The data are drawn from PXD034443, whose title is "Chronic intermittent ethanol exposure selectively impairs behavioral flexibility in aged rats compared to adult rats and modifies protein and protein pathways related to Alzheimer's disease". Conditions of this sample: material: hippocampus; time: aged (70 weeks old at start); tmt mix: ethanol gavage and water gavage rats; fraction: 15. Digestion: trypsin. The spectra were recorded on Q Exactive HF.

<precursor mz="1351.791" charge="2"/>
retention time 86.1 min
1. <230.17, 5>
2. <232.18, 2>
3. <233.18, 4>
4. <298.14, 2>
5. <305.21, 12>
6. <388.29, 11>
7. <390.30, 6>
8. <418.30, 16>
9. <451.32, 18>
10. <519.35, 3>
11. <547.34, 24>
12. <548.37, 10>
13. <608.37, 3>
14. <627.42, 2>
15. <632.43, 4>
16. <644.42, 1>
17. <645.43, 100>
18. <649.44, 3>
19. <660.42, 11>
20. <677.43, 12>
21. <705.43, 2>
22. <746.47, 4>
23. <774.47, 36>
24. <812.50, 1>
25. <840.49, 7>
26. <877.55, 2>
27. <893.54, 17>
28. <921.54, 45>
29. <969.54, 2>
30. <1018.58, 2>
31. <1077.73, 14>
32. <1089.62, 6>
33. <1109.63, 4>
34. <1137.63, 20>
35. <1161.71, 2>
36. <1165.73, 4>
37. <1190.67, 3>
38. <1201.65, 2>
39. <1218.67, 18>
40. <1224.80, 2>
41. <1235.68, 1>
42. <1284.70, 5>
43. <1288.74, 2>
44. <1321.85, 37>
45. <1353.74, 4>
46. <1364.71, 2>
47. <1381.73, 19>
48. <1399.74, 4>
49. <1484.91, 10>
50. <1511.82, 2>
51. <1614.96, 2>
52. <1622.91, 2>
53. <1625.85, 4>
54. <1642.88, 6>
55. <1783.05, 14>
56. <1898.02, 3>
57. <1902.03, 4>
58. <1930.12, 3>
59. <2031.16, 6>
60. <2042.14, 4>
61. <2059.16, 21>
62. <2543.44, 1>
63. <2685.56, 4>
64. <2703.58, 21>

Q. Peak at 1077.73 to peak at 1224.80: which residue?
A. The interval measures 147.07 and matches phenylalanine (F), residue mass 147.07.

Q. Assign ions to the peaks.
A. 451.32 [y_1]; 548.37 [y_2]; 645.43 [y_3]; 1077.73 [y_4]; 1224.80 [y_5]; 1321.85 [y_6]; 1484.91 [y_7]; 418.30 [b_1]; 547.34 [b_2]; 660.42 [b_3]; 774.47 [b_4]; 921.54 [b_5]; 1018.58 [b_6]; 1089.62 [b_7]; 1218.67 [b_8]; 1381.73 [b_9]; 1625.85 [b_11]; 627.42 [y_3-H2O]; 1201.65 [b_8-NH3]; 1364.71 [b_9-NH3]; 390.30 [a_1]; 519.35 [a_2]; 632.43 [a_3]; 746.47 [a_4]; 893.54 [a_5]; 1190.67 [a_8]; 1353.74 [a_9]; 298.14 [internal-PAE]; 677.43 [internal-PFK[TMTpro]]; 840.49 [internal-YPFK[TMTpro]]; 305.21 [whole tag]

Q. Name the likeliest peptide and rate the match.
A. [TMTpro]-IEINFPAEYPFK[TMTpro]PPK[TMTpro]
Estimated confidence: almost certain
Could also be: none found